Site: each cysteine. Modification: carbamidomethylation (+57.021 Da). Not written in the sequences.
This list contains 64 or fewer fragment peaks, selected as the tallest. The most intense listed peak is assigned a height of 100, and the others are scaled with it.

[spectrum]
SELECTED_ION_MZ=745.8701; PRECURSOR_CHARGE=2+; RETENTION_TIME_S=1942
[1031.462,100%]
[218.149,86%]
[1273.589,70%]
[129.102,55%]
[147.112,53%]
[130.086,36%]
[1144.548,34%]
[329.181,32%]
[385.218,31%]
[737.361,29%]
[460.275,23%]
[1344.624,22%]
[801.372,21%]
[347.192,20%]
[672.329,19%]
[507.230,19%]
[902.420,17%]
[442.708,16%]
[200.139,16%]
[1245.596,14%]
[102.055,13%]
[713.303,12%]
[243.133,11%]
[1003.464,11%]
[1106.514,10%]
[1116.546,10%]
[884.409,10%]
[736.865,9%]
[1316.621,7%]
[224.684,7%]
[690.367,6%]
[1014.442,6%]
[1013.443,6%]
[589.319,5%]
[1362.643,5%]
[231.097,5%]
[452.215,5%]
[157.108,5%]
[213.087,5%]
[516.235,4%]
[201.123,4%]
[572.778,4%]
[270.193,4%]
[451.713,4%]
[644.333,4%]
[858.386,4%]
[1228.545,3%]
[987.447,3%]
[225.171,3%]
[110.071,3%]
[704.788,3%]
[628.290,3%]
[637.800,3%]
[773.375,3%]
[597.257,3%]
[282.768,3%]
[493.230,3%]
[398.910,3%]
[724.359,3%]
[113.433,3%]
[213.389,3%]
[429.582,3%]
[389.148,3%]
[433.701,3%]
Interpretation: RLDTGEETELEAK 99%
PTMs: none
Formula: C61H103N17O26
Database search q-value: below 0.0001
Neutral mass: 1489.726 Da
Ions assigned: 102.06 (immonium E); 129.10 (y1-H2O); 130.09 (y1-NH3); 147.11 (y1); 200.14 (y2-H2O); 201.12 (y2-NH3); 213.09 (ET-H2O internal); 218.15 (y2); 231.10 (ET internal); 243.13 (EL internal); 270.19 (b2); 329.18 (y3-H2O); 347.19 (y3); 385.22 (b3); 442.71 (b8-H2O++); 451.71 (b8++); 460.28 (y4); 507.23 (b9-H2O++); 516.24 (b9++); 572.78 (b10++); 589.32 (y5); 628.29 (b11-H2O++); 644.33 (a6); 672.33 (b6); 690.37 (y6); 736.87 (parent-H2O++); 737.36 (parent-NH3++); 773.38 (a7); 801.37 (b7); 884.41 (b8-H2O); 902.42 (b8); 1003.46 (a9); 1013.44 (b9-H2O); 1014.44 (b9-NH3); 1031.46 (b9); 1106.51 (y10); 1116.55 (a10); 1144.55 (b10); 1245.60 (a11); 1273.59 (b11); 1316.62 (y12-H2O); 1344.62 (b12)

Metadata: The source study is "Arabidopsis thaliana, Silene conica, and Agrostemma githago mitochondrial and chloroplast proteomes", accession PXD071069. Sample details: organism: Arabidopsis thaliana; strain: Col-0; material: purified chloroplasts from rosette leaves; time: about 9 weeks after sowing; medium: potting mix, short day (10 h light); extract: PreOmics iST lysis, S-trap tryptic digest. Protease used: trypsin. Spectra from Q Exactive HF, fragmentation method HCD.